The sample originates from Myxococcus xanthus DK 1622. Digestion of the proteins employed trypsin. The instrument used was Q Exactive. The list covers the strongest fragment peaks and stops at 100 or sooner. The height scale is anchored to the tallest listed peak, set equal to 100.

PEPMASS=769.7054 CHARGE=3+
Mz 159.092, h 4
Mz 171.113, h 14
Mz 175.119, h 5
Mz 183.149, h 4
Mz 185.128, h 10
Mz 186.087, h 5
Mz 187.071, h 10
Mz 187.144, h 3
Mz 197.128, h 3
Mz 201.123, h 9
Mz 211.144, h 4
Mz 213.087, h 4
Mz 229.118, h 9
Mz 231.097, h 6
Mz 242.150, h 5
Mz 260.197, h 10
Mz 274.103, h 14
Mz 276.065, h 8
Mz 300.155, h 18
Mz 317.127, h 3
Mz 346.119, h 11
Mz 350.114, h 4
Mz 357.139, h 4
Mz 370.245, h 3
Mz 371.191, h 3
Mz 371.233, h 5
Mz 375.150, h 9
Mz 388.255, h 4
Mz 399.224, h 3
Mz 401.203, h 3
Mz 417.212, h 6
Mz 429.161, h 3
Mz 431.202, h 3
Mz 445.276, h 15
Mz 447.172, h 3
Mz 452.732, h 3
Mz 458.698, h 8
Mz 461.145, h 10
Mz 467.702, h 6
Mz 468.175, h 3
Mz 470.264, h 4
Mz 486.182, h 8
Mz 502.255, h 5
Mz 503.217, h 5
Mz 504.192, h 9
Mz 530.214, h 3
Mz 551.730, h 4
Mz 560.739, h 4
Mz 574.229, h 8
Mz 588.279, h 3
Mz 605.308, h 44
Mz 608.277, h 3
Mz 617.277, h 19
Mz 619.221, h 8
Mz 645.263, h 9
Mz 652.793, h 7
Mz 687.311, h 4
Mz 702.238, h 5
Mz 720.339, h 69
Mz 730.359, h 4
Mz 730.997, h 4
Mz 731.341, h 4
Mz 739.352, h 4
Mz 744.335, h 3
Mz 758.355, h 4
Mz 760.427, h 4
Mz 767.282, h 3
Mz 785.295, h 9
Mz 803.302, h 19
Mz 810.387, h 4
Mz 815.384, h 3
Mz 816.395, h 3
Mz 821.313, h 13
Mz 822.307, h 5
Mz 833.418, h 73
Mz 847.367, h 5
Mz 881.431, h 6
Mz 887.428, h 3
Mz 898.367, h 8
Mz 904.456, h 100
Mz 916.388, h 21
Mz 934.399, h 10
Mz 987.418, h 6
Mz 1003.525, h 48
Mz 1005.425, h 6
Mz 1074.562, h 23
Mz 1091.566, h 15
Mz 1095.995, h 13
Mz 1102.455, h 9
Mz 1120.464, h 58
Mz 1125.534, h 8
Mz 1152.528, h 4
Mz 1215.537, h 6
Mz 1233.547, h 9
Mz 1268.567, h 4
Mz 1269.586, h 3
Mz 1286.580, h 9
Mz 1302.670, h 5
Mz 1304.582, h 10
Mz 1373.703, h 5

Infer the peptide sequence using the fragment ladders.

The precursor, m/z 769.7054 with charge state 3+, has neutral mass 2306.094 Da.

y series read C-terminus first; origin at water plus a proton (19.018):
y2 260.197: +241.179 = a gap (could be K + L/I, in either order)
y3 388.255: +128.058 = Q
y4 445.276: +57.021 = G
y5 605.308: +160.032 = C(+57.02)
y6 720.339: +115.031 = D
y7 833.418: +113.079 = L/I
y8 904.456: +71.038 = A
y9 1003.525: +99.069 = V
y10 1074.562: +71.037 = A
y12 1302.670: +228.108 = a gap (could be D + L/I, or E + V, or M + P, in either order)
y13 1373.703: +71.033 = A
From the last y ion to the intact peptide (MH+): 933.40 = an unresolved gap

We read the b series from the N-terminus, starting from a proton (1.007):
b(n) 274.103: +273.096 = a gap (could be C(+57.02) + L/I, or S + W, in either order)
b(n) 375.150: +101.047 = T
b(n) 504.192: +129.042 = E
b(n) 619.221: +115.029 = D
b(n) 821.313: +202.092 = a gap (could be A + M, or T + T, in either order)
b(n) 934.399: +113.086 = L/I
b(n) 1120.464: +186.065 = a gap (could be W, or A + D, or E + G, in either order)
b(n) 1233.547: +113.083 = L/I
b(n) 1304.582: +71.035 = A

b 1120.464 plus y 1302.670 differs from the neutral mass plus two protons by 115.03 = D

Reading, N- to C-terminus: [gap 273.096]TED[gap 202.092]LADLAVALDC(+57.02)GQ[gap 241.179] (unresolved stretches are given as masses). Each L may be isoleucine.

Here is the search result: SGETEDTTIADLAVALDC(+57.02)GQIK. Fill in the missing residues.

The gap of 273.096 is SGE, calculated 273.096.
The gap of 202.092 is TT, calculated 202.095.
The gap of 241.179 is IK, calculated 241.179.
The whole peptide comes to 2306.095 Da, against 2306.094 measured.

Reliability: 99%
Ion assignments:
- 260.197: y2
- 388.255: y3
- 445.276: y4
- 605.308: y5
- 720.339: y6
- 833.418: y7
- 417.212: y7^2
- 904.456: y8
- 452.732: y8^2
- 1003.525: y9
- 1074.562: y10
- 1302.670: y12
- 1373.703: y13
- 274.103: b3
- 375.150: b4
- 504.192: b5
- 619.221: b6
- 821.313: b8
- 934.399: b9
- 1120.464: b11
- 1233.547: b12
- 1304.582: b13
- 370.245: y3-18
- 371.233: y3-17
- 588.279: y5-17
- 816.395: y7-17
- 887.428: y8-17
- 357.139: b4-18
- 486.182: b5-18
- 803.302: b8-18
- 916.388: b9-18
- 987.418: b10-18
- 1102.455: b11-18
- 1215.537: b12-18
- 1286.580: b13-18
- 171.113: int AV
- 185.128: int IA
- 186.087: int GQ
- 187.071: int GE
- 201.123: int DL-28
- 213.087: int ET-18
- 229.118: int DL
- 231.097: int ET
- 242.150: int QI
- 276.065: int DC(+57.02)
- 300.155: int IAD
- 346.119: int C(+57.02)GQ
- 371.191: int ADLA
- 399.224: int DLAV
- 401.203: int TIAD
- 447.172: int TEDT
- 461.145: int DC(+57.02)GQ
Looks chimeric with: GKGGSMHIFDIEHHFYGGYGIVGGQIPLAAGMAFASR (5+, m/z 770.58): y1 175.119, y7 739.352, y8 810.387, y9 881.431, y11 1091.566